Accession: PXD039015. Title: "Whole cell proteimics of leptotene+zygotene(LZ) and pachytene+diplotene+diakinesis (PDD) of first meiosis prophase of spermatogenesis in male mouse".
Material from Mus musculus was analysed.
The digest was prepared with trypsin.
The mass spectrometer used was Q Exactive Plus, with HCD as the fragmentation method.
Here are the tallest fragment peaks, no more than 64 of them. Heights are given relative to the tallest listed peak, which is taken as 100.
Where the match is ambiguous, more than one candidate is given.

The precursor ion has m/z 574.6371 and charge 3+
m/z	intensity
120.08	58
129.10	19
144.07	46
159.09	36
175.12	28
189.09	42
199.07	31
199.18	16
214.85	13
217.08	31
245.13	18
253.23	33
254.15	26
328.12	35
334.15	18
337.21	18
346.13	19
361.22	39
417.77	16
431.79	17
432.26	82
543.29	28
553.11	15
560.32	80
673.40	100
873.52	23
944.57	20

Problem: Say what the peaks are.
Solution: 673.40 -> y6, 432.26 -> y4, 560.32 -> y5, 120.08 -> immonium F, 189.09 -> a2, 361.22 -> y3, 159.09 -> immonium W, 328.12 -> b3-H2O, 199.07 -> b2-H2O, 217.08 -> b2, 543.29 -> y5-NH3, 175.12 -> y1, 873.52 -> y8, 944.57 -> y9, 346.13 -> b3, 245.13 -> y2-NH3, 334.15 -> internal-WF, 337.21 -> y6++

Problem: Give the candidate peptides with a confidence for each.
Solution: DTEWFVATVLQAVSR (confidence 99%)

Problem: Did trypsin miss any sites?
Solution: No missed sites.

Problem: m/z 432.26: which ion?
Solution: The identity of the m/z 432.26 peak is y4: the last 4 residues (AVSR), charge 1+.

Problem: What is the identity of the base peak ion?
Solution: At m/z 673.40 the ion is y6, which denotes the last 6 residues (LQAVSR), charge 1+.

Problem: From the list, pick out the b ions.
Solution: b2 and b3.